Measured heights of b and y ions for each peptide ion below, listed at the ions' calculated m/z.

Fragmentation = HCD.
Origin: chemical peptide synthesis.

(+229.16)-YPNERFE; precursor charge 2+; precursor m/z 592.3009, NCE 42
{148.060, 11%} y1
{295.129, 21%} y2
{393.234, 100%} b1
{445.240, 25%} b5++
{451.230, 31%} y3
{490.286, 3%} b2
{580.273, 7%} y4
{604.329, 32%} b3
{694.315, 6%} y5
{733.372, 27%} b4
{791.368, 65%} y6

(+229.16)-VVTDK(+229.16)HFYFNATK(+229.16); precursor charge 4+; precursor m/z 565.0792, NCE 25
{376.276, 29%} y1
{380.238, 43%} b6+++
{429.260, 71%} b7+++
{477.323, 71%} y2
{483.615, 100%} b8+++
{532.638, 57%} b9+++
{538.645, 14%} y9+++
{548.361, 43%} y3
{569.853, 57%} b6++
{570.652, 71%} b10+++
{594.331, 71%} b11+++
{643.387, 29%} b7++
{644.382, 29%} b4
{662.403, 57%} y4
{724.919, 29%} b8++
{798.453, 14%} b9++
{809.472, 43%} y5

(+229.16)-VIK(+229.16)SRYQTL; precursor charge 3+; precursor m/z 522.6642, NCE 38
{132.102, 62%} y1
{233.150, 86%} y2
{329.239, 83%} b1
{361.208, 3%} y3
{400.294, 93%} b3++
{442.323, 24%} b2
{443.810, 41%} b4++
{521.860, 24%} b5++
{562.835, 34%} y7++
{603.392, 100%} b6++
{619.377, 86%} y8++
{667.421, 14%} b7++
{767.405, 21%} y6
{1237.747, 10%} y8